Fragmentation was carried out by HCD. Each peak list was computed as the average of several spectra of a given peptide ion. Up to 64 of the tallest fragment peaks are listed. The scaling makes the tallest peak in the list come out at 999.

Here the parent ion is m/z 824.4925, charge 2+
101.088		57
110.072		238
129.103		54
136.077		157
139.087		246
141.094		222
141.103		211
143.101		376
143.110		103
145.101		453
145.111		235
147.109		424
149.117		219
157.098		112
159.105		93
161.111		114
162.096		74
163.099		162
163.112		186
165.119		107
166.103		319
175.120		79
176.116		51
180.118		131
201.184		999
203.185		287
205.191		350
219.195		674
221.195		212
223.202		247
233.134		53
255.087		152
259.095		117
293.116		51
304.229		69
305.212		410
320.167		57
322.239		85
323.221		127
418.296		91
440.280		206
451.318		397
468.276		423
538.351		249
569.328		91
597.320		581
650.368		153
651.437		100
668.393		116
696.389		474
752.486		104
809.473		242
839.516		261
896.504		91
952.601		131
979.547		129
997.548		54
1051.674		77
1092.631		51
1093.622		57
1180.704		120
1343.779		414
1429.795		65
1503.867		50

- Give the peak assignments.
  b_2 597.320
b_3 696.389
b_1 468.276
intact tag 305.212
y_1 451.318
y_5 839.516
y_2 538.351
b_4 809.473
a_1 440.280
immonium Y 136.077
y_6 952.601
b_6-H2O 979.547
y_8 1180.704
a_3 668.393
y_4 752.486
y_3 651.437
b_5 896.504
a_2 569.328
y_7 1051.674
b_7-H2O iso1 1093.622
b_6 997.548
b_7-H2O 1092.631

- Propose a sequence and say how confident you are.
  (itraq8)-YEVISTLSK(itraq8) (near certain, 99%)

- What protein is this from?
  Protein translocase subunit SecA (secA, P10408), residues 820 to 828.